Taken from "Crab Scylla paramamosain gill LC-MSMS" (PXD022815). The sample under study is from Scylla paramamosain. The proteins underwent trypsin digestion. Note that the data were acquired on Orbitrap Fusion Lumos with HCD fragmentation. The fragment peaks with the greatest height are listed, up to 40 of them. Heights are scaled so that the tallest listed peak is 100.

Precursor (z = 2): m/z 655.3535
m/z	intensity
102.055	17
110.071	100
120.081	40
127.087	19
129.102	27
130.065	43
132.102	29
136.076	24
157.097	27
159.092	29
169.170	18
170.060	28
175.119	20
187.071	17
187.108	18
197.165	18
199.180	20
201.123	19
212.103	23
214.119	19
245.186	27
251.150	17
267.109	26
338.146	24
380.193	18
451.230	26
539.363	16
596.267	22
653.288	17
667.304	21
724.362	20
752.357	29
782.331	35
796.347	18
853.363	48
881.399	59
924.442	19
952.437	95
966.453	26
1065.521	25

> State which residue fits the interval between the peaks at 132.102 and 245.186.
Spacing 113.084 -> leucine or isoleucine (L/I), residue mass 113.084.

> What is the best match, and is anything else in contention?
VGETDLHEALLL - 0.99

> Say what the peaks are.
{"E immonium": 102.055, "H immonium": 110.071, "a2": 129.102, "y1": 132.102, "b2": 157.097, "y2": 245.186, "HEA internal": 338.146, "LHE internal": 380.193, "LHEA internal": 451.230, "a7": 724.362, "b7": 752.357, "b8": 881.399, "a9": 924.442, "b9": 952.437, "b10": 1065.521}

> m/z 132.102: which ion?
The annotation at m/z 132.102 is y1, which stands for the last residue (L), charge 1+.